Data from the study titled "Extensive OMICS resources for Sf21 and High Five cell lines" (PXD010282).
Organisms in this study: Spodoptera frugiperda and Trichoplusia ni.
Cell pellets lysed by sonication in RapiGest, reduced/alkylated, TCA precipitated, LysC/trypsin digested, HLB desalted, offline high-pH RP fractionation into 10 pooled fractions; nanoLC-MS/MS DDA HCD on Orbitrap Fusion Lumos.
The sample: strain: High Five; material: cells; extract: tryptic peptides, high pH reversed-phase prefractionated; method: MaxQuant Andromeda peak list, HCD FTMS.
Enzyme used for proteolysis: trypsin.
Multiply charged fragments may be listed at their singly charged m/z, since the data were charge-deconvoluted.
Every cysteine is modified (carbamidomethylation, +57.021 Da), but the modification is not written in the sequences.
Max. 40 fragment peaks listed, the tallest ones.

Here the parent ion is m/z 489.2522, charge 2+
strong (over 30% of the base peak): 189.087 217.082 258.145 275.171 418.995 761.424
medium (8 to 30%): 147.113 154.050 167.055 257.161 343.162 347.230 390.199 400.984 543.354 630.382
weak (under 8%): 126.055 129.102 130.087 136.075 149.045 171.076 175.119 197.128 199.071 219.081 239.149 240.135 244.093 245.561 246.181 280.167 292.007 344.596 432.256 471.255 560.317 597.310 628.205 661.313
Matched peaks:
129.102,y1-H2O
130.087,y1-NH3
147.113,y1
189.087,a2
199.071,b2-H2O
217.082,b2
246.181,y2
347.230,y3
543.354,y5
630.382,y6
761.424,y7
Top hit: SEMSPVTVK, very strong, 99%
Chemical formula: C41H72N10O15S | Mass error: -0.1 ppm | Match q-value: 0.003 | From protein: 3-ketoacyl-CoA thiolase, mitochondrial-like (LOC113502219, A0A7E5WH75) | Residues: 205-213 | Protein's organism: Trichoplusia ni